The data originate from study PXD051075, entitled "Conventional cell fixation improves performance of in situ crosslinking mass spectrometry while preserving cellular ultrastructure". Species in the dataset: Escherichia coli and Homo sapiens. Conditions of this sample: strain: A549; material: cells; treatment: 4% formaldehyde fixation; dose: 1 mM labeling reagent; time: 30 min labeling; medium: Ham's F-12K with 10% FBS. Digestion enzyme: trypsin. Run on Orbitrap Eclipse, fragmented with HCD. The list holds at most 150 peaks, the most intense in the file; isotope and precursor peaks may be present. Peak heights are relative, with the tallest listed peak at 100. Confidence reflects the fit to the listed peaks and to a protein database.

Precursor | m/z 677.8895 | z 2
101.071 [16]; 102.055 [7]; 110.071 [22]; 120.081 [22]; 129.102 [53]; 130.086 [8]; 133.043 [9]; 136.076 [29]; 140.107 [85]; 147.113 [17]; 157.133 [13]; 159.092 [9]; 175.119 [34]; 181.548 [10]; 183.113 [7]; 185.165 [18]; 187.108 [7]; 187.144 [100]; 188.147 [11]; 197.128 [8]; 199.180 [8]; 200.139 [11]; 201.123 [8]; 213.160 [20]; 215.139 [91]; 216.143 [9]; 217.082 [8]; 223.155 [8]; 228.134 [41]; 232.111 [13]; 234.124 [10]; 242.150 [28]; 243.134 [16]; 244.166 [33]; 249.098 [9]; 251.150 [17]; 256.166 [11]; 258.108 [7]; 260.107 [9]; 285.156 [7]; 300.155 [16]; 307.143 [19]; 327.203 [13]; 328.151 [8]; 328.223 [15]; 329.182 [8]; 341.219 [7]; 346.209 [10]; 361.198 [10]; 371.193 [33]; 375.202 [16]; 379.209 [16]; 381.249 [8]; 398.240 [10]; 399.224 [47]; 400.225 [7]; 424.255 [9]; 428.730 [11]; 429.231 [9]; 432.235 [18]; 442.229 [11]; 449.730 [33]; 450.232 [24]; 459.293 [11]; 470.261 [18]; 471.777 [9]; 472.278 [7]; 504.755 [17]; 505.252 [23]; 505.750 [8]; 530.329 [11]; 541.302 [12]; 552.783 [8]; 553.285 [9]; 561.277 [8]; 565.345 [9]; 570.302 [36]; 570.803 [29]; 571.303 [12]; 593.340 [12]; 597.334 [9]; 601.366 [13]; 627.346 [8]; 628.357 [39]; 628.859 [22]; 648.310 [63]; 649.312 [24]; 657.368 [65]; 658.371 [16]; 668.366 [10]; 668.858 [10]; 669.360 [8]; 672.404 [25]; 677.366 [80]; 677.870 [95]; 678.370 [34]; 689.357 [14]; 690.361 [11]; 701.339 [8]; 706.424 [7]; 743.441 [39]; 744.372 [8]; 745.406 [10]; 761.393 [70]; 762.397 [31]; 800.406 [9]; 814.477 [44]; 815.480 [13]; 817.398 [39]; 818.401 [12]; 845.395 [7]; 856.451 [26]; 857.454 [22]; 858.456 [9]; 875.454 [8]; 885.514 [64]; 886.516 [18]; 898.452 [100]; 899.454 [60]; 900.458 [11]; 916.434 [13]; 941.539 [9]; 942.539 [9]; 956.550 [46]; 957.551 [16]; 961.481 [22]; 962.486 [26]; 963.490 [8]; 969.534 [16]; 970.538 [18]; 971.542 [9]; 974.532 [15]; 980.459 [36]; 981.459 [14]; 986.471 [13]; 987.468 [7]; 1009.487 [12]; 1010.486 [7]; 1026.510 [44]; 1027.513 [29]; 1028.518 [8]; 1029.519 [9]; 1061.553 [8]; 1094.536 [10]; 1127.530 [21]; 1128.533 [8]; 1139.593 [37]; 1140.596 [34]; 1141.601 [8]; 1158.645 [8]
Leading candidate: VDK[Propionyl]AAAAAAALQAK
Est. probability: 0.90
Mods: propionylation on K3
Chemical formula: C59H103N17O19
Calculated mass: 1353.7616 Da
Precursor neutral mass: 1353.764 Da
Explained peaks:
  885.514 y10
  129.102 y1-H2O
  399.224 b3
  956.550 y11
  814.477 y9
  743.441 y8
  628.357 y13++
  672.404 y7
  628.859 y13++ iso1
  470.261 b4
  886.516 y10 iso1
  147.113 y1
  101.071 Imm-Q
  957.551 y11 iso1
  601.366 y6
  815.480 y9 iso1
  541.302 b5
  459.293 y4
  200.139 y2-H2O
  530.329 y5
  346.209 y3
  201.123 y2-NH3
  130.086 y1-NH3
  329.182 y3-NH3
  187.108 a2
  400.225 b3 iso1